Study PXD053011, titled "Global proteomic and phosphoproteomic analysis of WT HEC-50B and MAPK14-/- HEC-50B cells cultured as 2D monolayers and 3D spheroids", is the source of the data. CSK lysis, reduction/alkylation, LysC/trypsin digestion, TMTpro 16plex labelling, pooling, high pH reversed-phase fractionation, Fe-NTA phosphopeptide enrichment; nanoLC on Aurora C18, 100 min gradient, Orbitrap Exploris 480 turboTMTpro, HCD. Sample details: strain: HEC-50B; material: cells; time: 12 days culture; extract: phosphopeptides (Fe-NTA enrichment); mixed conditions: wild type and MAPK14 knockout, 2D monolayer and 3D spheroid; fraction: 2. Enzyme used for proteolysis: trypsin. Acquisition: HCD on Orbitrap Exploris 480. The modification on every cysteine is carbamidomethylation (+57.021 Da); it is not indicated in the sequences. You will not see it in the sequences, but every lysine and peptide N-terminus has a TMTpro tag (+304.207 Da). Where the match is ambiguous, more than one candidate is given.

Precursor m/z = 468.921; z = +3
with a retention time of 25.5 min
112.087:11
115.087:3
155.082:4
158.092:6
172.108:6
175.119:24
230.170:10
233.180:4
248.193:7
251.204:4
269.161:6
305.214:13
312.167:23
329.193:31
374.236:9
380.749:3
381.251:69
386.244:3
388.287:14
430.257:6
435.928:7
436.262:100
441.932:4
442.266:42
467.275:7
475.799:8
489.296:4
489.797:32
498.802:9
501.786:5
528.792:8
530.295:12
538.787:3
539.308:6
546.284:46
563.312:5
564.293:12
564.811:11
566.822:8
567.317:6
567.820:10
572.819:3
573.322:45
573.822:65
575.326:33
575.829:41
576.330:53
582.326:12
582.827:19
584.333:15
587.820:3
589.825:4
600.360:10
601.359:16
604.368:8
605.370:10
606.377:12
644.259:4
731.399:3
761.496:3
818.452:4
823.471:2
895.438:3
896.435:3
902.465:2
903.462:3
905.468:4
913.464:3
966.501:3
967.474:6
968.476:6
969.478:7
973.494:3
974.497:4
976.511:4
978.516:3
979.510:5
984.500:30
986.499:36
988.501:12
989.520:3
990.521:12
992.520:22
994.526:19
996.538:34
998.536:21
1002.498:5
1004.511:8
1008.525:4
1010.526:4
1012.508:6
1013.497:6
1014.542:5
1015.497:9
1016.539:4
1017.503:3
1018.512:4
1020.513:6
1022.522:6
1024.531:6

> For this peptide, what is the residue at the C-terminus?
R (arginine).

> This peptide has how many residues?
Peptide length = 7 residues.

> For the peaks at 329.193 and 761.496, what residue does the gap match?
Peak-to-peak difference 432.303; matches lysine (K) with a TMTpro tag, residue mass 432.302.

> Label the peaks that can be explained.
R-NH3 immonium (112.087), y1-NH3 (158.092), y1 (175.119), tag ion (305.214), y3-NH3 (312.167), y3 (329.193), y4 2+ (381.251), precursor-H3PO4 3+ (436.262), y6 2+ (467.275), b4-H3PO4 2+ (489.797), b4 2+ (538.787), b3-H3PO4 (546.284), b3 (644.259), y4 (761.496)

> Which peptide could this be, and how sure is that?
S[Phospho]GDKPGR, 0.95

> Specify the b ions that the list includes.
b3 and b4.

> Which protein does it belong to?
CREB-regulated transcription coactivator 3 (CRTC3, Q6UUV7), residues 110 to 116.

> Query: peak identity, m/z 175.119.
Assignment for m/z 175.119: y1, i.e. the last residue (R), charge 1+.

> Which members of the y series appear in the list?
y1, y3, y4 and y6.